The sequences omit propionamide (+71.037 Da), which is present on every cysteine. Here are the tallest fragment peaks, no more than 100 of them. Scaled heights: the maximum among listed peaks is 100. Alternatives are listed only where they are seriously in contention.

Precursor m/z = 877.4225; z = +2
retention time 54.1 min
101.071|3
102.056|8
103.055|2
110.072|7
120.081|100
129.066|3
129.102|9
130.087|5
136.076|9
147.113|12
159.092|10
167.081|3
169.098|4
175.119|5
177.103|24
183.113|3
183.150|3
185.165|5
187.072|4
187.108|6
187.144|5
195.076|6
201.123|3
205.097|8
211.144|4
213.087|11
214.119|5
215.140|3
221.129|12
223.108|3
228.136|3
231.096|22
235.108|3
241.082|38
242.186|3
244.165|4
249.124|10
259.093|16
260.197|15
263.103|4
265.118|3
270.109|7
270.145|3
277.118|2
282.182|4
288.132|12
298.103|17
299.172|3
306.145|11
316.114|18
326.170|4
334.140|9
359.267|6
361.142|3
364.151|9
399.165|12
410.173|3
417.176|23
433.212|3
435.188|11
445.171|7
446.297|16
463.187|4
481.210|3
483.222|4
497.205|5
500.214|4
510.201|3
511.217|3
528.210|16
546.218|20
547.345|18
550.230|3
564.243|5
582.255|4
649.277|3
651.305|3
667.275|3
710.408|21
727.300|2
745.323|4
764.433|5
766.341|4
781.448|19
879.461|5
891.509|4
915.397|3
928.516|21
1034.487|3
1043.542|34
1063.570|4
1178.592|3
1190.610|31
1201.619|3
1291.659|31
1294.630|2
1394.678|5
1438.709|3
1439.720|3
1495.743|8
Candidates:
1) EEGFTFDFAYTSVLK - 99%
Theoretical neutral mass: 1752.8247 Da
Precursor mass error: +3.3 ppm
Bonds covered: 13 of 14
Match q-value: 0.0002
Order taken from the database: none
Matched peaks: a(1) 102.06 | imm(F) 120.08 | y(1)-H2O 129.10 | y(1)-NH3 130.09 | imm(Y) 136.08 | y(1) 147.11 | int. SV-H2O 169.10 | int. GF-CO 177.10 | int. EG 187.07 | int. SV 187.11 | int. GF 205.10 | int. FT-CO 221.13 | a(2) 231.10 | int. AY 235.11 | b(2)-H2O 241.08 | y(2)-H2O 242.19 | int. FT 249.12 | b(2) 259.09 | y(2) 260.20 | int. FD 263.10 | int. YT 265.12 | int. GFT-H2O 288.13 | b(3)-H2O 298.10 | int. GFT 306.15 | b(3) 316.11 | int. EGF 334.14 | y(3) 359.27 | int. TFD 364.15 | int. FDF 410.17 | a(4) 435.19 | b(4)-H2O 445.17 | y(4) 446.30 | b(4) 463.19 | int. FDFA 481.21 | int. FAYT 483.22 | int. DFAY 497.21 | int. FTFD 511.22 | b(5)-H2O 546.22 | y(5) 547.35 | y(6) 710.41 | y(7) 781.45 | y(8) 928.52 | y(9) 1043.54 | y(10) 1190.61 | y(11) 1291.66 | y(13) 1495.74

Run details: Protein cleavage by trypsin. Instrument | Q Exactive.